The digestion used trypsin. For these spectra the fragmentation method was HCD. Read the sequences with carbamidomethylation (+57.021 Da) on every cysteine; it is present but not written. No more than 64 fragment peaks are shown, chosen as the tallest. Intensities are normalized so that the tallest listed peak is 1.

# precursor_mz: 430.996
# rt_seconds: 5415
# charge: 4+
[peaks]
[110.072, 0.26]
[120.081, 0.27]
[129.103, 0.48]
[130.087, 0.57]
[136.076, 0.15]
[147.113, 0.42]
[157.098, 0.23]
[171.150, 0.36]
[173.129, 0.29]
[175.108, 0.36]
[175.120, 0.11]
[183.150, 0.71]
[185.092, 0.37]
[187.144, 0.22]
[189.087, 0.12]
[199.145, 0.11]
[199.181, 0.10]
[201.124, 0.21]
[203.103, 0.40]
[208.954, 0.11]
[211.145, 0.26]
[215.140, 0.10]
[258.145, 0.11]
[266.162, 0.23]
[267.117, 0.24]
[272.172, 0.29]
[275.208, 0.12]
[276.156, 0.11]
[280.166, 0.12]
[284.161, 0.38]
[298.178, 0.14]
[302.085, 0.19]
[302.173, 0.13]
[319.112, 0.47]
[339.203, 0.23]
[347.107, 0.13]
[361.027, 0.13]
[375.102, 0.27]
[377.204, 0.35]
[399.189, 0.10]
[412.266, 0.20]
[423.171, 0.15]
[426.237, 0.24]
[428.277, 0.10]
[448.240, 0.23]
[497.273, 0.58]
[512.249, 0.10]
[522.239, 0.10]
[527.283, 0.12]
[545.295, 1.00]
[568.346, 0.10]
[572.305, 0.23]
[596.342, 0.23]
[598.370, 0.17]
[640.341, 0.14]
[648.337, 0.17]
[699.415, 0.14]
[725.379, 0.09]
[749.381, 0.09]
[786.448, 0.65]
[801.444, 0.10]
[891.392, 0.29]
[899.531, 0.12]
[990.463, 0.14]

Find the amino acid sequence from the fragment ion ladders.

The neutral mass is 1719.955 Da for the 4+ precursor at m/z 430.996.

y ladder as read from the C-terminus, with water plus a proton (19.018) as the base:
y1 147.113: +128.095 = K
y2 275.208: +128.095 = K
y3 412.266: +137.058 = H
y5 598.370: +186.104 = a gap consistent with S + V
y6 699.415: +101.045 = T
y7 786.448: +87.033 = S
y8 899.531: +113.083 = L/I
Delta mass, final y ion to intact peptide (MH+): 821.43 = an open gap

Stepping through the b ions from the N-terminus, beginning from a proton (1.007):
b2 185.092: +184.085 = a gap consistent with P + S
b3 298.178: +113.086 = L/I
b4 426.237: +128.059 = Q
b5 497.273: +71.036 = A
b6 596.342: +99.069 = V
b7 725.379: +129.037 = E

From b 725.379, y 899.531 and the neutral mass: 97.06 = P

So far the sequence reads <gap 184.085>LQAVEPLST<gap 186.104>HKK, with masses in place of the unread parts. Any L could be I.

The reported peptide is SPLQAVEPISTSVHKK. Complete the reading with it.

- SP: calculated 184.085, observed 184.085
- SV: calculated 186.100, observed 186.104
The whole peptide comes to 1719.952 Da, against 1719.955 measured.

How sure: 0.99
Explained peaks:
110.072: H immonium
129.103: y1-18
130.087: y1-17
147.113: y1
157.098: a2
185.092: b2
275.208: y2
280.166: b3-18
284.161: int IST-18
298.178: b3
302.173: int IST
339.203: int PLQ
412.266: y3
426.237: b4
497.273: b5
568.346: a6
596.342: b6
598.370: y5
699.415: y6
725.379: b7
786.448: y7
899.531: y8